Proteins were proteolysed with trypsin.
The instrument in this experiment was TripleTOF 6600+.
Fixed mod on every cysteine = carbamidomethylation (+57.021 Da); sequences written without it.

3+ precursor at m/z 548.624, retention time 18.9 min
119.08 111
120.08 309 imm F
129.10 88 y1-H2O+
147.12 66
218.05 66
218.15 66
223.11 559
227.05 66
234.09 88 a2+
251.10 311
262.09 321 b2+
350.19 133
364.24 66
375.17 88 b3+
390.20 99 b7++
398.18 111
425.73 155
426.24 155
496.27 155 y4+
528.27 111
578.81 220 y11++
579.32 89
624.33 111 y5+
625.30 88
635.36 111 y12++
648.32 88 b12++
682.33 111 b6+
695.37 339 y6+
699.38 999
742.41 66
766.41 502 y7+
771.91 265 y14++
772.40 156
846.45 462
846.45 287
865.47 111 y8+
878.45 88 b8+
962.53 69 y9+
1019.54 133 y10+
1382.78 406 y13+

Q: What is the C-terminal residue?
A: That is lysine (K).

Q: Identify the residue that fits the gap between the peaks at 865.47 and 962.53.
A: The difference is 97.06, which corresponds to proline (P), residue mass 97.05.

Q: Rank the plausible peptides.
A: TCILHGPVAAQFTTK
Confidence: 99%
Competing matches: -

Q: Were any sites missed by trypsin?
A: No missed sites.